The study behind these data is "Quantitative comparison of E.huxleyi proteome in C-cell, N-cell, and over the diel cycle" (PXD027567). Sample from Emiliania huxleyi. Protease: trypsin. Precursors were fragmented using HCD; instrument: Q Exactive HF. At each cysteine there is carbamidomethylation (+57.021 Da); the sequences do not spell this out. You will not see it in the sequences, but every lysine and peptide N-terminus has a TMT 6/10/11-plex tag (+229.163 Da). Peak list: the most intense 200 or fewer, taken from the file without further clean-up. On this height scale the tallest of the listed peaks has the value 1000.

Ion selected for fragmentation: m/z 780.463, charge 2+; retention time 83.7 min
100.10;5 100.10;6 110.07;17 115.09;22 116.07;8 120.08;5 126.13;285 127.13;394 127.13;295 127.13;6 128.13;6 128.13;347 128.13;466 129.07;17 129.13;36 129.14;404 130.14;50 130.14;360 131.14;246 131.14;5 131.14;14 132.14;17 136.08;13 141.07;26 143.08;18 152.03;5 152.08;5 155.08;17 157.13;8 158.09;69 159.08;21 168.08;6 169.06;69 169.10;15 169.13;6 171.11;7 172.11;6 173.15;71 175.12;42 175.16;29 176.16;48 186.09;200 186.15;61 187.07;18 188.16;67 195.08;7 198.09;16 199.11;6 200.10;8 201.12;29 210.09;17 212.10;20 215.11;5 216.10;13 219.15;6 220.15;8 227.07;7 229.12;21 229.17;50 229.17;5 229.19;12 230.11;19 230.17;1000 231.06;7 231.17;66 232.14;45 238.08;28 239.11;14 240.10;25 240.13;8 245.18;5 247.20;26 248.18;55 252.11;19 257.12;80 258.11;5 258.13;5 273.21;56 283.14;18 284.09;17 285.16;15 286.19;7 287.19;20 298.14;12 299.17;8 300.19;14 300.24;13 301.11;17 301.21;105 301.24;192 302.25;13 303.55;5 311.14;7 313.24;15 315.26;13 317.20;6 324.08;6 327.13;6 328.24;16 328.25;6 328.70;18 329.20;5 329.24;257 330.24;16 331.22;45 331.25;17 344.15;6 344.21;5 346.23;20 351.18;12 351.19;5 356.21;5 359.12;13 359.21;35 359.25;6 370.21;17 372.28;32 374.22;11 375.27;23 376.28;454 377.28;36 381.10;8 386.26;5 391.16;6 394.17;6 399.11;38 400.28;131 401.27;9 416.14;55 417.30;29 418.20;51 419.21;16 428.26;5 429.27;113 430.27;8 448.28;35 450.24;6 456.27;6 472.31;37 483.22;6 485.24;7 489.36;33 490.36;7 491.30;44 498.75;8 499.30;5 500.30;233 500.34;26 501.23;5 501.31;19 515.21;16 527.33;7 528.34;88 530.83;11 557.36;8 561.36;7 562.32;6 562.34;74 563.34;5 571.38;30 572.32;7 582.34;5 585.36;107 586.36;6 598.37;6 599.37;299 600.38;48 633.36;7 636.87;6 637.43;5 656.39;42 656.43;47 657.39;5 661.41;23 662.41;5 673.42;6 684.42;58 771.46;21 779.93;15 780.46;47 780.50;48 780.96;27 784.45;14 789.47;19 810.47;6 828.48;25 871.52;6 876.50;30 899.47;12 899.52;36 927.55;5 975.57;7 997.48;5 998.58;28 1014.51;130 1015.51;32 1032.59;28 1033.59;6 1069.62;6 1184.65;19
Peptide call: VAQGVSGAVADK (prob. 0.99)
Modified residues: only the fixed ones | Molecular formula: C62[13C]8H120N16[15N]2O21 | Intensity explained: 63% | Protein match: Inosine-5'-monophosphate dehydrogenase (EMIHUDRAFT_454744, R1FFU5)
Fragment ions:
| m/z | ion |
|---|---|
| 376.28 | y1 |
| 491.30 | y2 |
| 562.34 | y3 |
| 661.41 | y4 |
| 789.47 | y6 |
| 876.50 | y7 |
| 975.57 | y8 |
| 1032.59 | y9 |
| 329.24 | b1 |
| 400.28 | b2 |
| 528.34 | b3 |
| 585.36 | b4 |
| 684.42 | b5 |
| 771.46 | b6 |
| 828.48 | b7 |
| 899.52 | b8 |
| 998.58 | b9 |
| 1069.62 | b10 |
| 1184.65 | b11 |
| 359.25 | y1-NH3 |
| 810.47 | b7-H2O |
| 301.24 | a1 |
| 372.28 | a2 |
| 500.34 | a3 |
| 557.36 | a4 |
| 656.43 | a5 |
| 871.52 | a8 |
| 780.46 | prec++ |
| 198.09 | int SGA-H2O |
| 216.10 | int SGA |
| 257.12 | int AQG |
| 285.16 | int QGV |
| 299.17 | int GAVA |
| 230.17 | cleaved tag |
| 126.13 | reporter |
| 127.13 | reporter |
| 127.13 | reporter |
| 127.13 | reporter |
| 128.13 | reporter |
| 128.13 | reporter |
| 128.13 | reporter |
| 129.13 | reporter |
| 129.14 | reporter |
| 130.14 | reporter |
| 130.14 | reporter |
| 131.14 | reporter |
| 131.14 | reporter |
| 131.14 | reporter |
| 132.14 | reporter iso1 |
| 231.17 | cleaved tag iso1 |
| 258.13 | int AQG iso1 |
| 302.25 | a1 iso1 |
| 330.24 | b1 iso1 |
| 377.28 | y1 iso1 |
| 563.34 | y3 iso1 |
| 586.36 | b4 iso1 |
| 662.41 | y4 iso1 |
| 780.96 | prec++ iso1 |
| 1033.59 | y9 iso1 |